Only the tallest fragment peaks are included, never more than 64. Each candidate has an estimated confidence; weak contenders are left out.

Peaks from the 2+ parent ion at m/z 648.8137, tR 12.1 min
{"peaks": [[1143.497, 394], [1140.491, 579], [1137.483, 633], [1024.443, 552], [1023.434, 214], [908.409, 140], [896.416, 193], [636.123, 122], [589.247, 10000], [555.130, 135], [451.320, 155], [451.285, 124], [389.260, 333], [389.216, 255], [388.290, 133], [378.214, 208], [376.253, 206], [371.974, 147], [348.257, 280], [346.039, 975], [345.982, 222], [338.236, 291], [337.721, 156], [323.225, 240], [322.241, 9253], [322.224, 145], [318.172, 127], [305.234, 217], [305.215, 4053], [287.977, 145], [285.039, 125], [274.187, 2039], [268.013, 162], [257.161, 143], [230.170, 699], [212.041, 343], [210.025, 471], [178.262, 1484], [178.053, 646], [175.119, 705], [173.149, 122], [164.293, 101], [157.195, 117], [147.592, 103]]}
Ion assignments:
* 175.119 = y1+
* 257.161 = y2-NH3+
* 274.187 = y2+
* 305.215 = whole tag
* 348.257 = a1+
* 376.253 = b1+
* 389.216 = y3+
* 908.409 = b5+
* 1023.434 = b6+
Shortlist:
1. [TMTpro]-AC[Carbamidomethyl]QEDDVR (0.90)
Mods: a TMTpro tag on the N-terminus and carbamidomethylation on C2; Elemental formula: C45[13C]7H86N14[15N]2O20S; Cleavages seen: 4 of 7; Protein match: Integrator complex subunit 3 (Ints3, Q7TPD0); Position in protein: 728-735; Organism: Mus musculus

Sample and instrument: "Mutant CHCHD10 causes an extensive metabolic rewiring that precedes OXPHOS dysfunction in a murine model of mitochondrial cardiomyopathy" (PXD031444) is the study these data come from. Species: Mus musculus. The sample: material: heart. Proteolytic enzyme: trypsin. Run on Orbitrap Fusion Lumos, fragmented with HCD.